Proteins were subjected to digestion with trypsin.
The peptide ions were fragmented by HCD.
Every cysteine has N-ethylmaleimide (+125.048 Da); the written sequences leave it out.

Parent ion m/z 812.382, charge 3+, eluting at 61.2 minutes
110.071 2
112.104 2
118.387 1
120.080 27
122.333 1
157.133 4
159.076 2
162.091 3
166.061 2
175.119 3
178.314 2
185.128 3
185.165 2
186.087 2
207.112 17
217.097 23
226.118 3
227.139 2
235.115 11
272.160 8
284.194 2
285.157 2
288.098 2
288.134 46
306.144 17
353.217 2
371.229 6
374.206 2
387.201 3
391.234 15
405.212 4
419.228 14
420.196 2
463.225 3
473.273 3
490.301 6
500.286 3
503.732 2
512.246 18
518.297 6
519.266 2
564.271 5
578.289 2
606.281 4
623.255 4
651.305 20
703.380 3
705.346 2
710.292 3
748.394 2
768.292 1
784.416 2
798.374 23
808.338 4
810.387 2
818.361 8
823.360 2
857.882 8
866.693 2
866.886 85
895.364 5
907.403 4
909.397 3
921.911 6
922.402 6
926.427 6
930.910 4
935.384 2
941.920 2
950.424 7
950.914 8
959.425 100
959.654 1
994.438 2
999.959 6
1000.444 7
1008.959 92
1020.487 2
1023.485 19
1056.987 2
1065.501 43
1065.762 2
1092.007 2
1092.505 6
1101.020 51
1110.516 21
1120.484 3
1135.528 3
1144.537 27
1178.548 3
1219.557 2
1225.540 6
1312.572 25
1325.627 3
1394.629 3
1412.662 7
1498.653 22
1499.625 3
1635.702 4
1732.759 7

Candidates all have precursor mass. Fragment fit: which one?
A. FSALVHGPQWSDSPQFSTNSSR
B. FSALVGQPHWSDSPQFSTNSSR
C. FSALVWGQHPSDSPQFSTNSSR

B, FSALVGQPHWSDSPQFSTNSSR. Matched b and y ions by option: 23 for A, 28 for B and 21 for C.

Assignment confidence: 0.99
Labelled peaks:
ion	m/z
y1	175.119
y4	463.225
y5	564.271
y6	651.305
y7	798.374
y8	926.427
y9	1023.485
y9(2+)	512.246
y10	1110.516
y11	1225.540
y12	1312.572
y13	1498.653
y14	1635.702
y14(2+)	818.361
y15	1732.759
y15(2+)	866.886
y16(2+)	930.910
y17(2+)	959.425
y18(2+)	1008.959
y19(2+)	1065.501
y20(2+)	1101.020
y21(2+)	1144.537
b3	306.144
b4	419.228
b5	518.297
b7	703.380
b12	1325.627
b13	1412.662
y8-NH3	909.397
y9-NH3(2+)	503.732
y10-H2O	1092.505
y15-H2O(2+)	857.882
y16-H2O(2+)	921.911
y16-NH3(2+)	922.402
y17-H2O(2+)	950.424
y17-NH3(2+)	950.914
y18-H2O(2+)	999.959
y18-NH3(2+)	1000.444
y19-NH3(2+)	1056.987
y20-H2O(2+)	1092.007
y21-H2O(2+)	1135.528
b2-H2O	217.097
b3-H2O	288.134
b5-H2O	500.286
b15-H2O(2+)	810.387
a2	207.112
a4	391.234
a5	490.301
AL-CO internal	157.133
SA internal	159.076
AL internal	185.128
GQ internal	186.087
QP internal	226.118
SAL internal	272.160
ALV internal	284.194
VGQ internal	285.157
SALV internal	371.229
GQPH internal	420.196
PHWSD internal	623.255
PHWSDS internal	710.292
imm. H	110.071
imm. F	120.080